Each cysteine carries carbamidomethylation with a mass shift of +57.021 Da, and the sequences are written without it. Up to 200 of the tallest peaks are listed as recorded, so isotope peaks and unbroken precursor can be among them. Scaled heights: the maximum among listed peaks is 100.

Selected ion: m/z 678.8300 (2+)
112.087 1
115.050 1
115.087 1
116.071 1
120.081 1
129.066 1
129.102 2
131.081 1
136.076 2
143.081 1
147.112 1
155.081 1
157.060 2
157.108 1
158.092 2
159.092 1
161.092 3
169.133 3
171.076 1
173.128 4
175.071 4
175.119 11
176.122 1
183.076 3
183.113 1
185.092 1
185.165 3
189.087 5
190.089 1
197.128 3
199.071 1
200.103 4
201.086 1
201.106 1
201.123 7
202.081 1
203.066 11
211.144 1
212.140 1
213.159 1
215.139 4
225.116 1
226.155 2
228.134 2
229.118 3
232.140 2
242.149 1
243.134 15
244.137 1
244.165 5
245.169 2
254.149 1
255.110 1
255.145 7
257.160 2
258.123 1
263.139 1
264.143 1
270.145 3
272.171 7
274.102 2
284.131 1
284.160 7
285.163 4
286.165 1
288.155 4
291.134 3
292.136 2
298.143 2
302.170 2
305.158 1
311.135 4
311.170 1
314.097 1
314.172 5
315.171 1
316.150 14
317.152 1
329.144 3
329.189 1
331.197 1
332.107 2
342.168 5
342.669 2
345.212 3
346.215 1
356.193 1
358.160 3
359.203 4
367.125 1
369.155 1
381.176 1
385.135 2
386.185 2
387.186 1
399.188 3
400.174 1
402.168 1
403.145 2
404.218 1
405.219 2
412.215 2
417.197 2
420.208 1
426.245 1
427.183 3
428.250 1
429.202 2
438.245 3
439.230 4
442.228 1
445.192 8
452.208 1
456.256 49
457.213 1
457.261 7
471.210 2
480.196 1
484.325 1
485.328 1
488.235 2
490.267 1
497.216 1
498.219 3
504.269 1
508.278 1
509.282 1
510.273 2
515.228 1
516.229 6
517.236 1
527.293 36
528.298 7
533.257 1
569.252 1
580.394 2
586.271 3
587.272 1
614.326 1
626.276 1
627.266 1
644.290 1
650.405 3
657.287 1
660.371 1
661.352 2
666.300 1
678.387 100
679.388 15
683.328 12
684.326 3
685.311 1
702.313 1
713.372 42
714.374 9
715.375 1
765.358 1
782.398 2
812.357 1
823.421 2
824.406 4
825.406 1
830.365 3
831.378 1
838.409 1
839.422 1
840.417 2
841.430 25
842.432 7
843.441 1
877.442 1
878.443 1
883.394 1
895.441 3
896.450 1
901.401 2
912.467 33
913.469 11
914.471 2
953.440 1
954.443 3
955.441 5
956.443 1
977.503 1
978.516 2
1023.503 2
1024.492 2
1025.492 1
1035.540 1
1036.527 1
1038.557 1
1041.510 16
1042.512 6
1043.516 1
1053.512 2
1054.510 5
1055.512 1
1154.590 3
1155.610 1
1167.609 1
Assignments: 175.119: y1 +R, 272.171: y2 +P, 359.203: y3 +S, 456.256: y4 +P, 527.293: y5 +A, 713.372: y6 +W, 841.430: y7 +Q, 912.467: y8 +A, 1041.510: y9 +E, 1154.590: y10 +L, 203.066: b2 +SD, 316.150: b3 +L, 445.192: b4 +E, 516.229: b5 +A, 644.290: b6 +Q, 830.365: b7 +W, 901.401: b8 +A, 157.108: y1-H2O, 158.092: y1-NH3, 255.145: y2-NH3, 438.245: y4-H2O, 439.230: y4-NH3, 509.282: y5-H2O, 823.421: y7-H2O, 824.406: y7-NH3, 412.215: y7-H2O++, 895.441: y8-NH3, 1023.503: y9-H2O, 1024.492: y9-NH3, 298.143: b3-H2O, 427.183: b4-H2O, 498.219: b5-H2O, 626.276: b6-H2O, 627.266: b6-NH3, 812.357: b7-H2O, 883.394: b8-H2O, 175.071: a2, 288.155: a3, 417.197: a4, 488.235: a5, 183.076: EA-H2O internal, 185.092: PS internal, 200.103: AQ internal, 201.086: EA internal, 201.123: DL-CO internal, 215.139: LE-CO internal, 229.118: DL internal, 243.134: LE internal, 258.123: WA internal, 311.135: EAQ-H2O internal, 314.172: LEA internal, 329.144: EAQ internal, 358.160: DLE internal, 442.228: LEAQ internal, 515.228: EAQW internal, 112.087: immonium R-NH3, 159.092: immonium W, 176.122: y1 iso1, 201.106: AQ internal iso1, 244.137: LE internal iso1, 317.152: b3 iso1, 457.261: y4 iso1, 517.236: b5 iso1, 528.298: y5 iso1, 714.374: y6 iso1, 715.375: y6 iso2, 825.406: y7-NH3 iso1, 842.432: y7 iso1, 843.441: y7 iso2, 896.450: y8-NH3 iso1, 913.469: y8 iso1, 914.471: y8 iso2, 1025.492: y9-NH3 iso1, 1042.512: y9 iso1, 1043.516: y9 iso2
Suggested sequence: SDLEAQWAPSPR (0.99)
Molecular formula: C59H89N17O20 | Calculated monoisotopic mass: 1355.6470 Da | Precursor mass error: -1.1 ppm | Bonds covered: 10 of 11 | Taxon: Homo sapiens | Neutral mass: 1355.645 Da | Residues whose order the peaks leave open: S1-D2

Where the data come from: The sample material stems from Homo sapiens. Precursor fragmentation: HCD.